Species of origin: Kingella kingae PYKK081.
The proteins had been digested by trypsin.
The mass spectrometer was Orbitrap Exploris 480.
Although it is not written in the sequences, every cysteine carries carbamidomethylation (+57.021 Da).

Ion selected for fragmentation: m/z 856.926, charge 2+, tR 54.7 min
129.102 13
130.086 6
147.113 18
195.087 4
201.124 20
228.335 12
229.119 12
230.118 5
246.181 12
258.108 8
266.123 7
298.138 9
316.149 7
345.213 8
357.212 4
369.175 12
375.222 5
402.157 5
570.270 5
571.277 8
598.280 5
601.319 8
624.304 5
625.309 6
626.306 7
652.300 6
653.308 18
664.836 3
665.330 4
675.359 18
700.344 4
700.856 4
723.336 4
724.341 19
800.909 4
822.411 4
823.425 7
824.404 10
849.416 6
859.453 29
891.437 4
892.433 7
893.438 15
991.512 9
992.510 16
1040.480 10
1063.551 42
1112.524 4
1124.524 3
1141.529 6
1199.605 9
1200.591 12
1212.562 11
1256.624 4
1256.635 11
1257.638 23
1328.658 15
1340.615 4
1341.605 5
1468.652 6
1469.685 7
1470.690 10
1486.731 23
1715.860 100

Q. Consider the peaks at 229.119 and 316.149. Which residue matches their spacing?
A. The gap amounts to 87.030; the matching residue is serine (S) at residue mass 87.032.

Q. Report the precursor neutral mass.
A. From (m/z − 1.00728) × 2 we get 1711.837 Da.

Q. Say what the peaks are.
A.
ion	m/z
a2	201.124
y1	147.113
y6	675.359
y1-H2O	129.102
b4-H2O	369.175
b2	229.119
y2	246.181
b3-H2O	298.138
b3	316.149
internal-AGH	266.123
y1-NH3	130.086
b7	652.300
b12^2	570.270
y3	375.222
a7	624.304
b8	723.336
y3-H2O	357.212
y8	891.437
b9	822.411

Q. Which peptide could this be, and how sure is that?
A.
1. DISAAGHAVTDTAQEVK (prob. 99%)